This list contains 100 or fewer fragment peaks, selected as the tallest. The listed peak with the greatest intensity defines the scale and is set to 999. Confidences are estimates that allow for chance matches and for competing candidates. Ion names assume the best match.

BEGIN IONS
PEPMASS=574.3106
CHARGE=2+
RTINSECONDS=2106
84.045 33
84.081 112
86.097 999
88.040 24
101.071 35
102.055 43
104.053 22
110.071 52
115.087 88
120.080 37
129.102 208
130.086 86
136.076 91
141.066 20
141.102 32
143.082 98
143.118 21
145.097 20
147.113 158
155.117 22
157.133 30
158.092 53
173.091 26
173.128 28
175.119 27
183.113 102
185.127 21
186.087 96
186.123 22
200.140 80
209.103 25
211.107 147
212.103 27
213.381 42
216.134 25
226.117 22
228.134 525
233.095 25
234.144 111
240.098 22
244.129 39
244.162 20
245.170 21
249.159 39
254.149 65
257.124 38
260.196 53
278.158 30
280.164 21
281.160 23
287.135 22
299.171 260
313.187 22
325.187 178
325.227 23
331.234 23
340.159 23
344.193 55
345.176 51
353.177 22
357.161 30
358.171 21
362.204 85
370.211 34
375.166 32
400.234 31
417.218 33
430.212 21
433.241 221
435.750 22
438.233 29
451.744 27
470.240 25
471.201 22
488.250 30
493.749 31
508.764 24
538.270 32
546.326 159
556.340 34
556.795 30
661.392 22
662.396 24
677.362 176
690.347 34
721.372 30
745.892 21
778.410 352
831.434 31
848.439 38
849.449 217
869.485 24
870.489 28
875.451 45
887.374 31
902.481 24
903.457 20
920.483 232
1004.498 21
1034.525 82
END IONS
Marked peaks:
imm Q-NH3	84.05
imm K-NH3	84.08
imm L/I	86.10
imm Q	101.07
imm M	104.05
int AA-CO	115.09
y1-H2O	129.10
y1-NH3	130.09
int AA	143.08
int AT-CO	145.10
y1	147.11
int IA-CO	157.13
int NA-CO	158.09
int AT	173.09
int IA	185.13
int NA	186.09
a2	200.14
b2-NH3	211.11
y2-H2O	216.13
int AAT-H2O	226.12
b2	228.13
int TM	233.10
y2	234.14
int AAT	244.13
int NAA	257.12
b3-H2O	281.16
int AQS	287.14
b3	299.17
int IAQ	313.19
y3-H2O	344.19
y3-NH3	345.18
b4-NH3	353.18
int NAAT	358.17
y3	362.20
b4	370.21
int AATM	375.17
int ATMI	417.22
y4	433.24
y9-H2O(2+)	451.74
y10-H2O(2+)	508.76
y5	546.33
y6	677.36
y7	778.41
y8-H2O	831.43
y8	849.45
y9-H2O	902.48
y9-NH3	903.46
y9	920.48
y10	1034.53
Suggested sequence: INAATMIAQSK (0.70); alternatively INAATMLAQSK (0.25)
The sequence fits with Ile and with Leu.

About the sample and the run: Sampled organism(s): Maribacter sp. MAR_2009_72. Sample conditions: strain: MAR_2009_72 (DSM 29384); material: cells; medium: HaHa_100V with 0.3 g/L casamino acids; treatment: galactose; dose: 2 g/L; time: harvest at OD600 0.25. The digestion used trypsin. MS/MS on Q Exactive HF, fragmentation by HCD.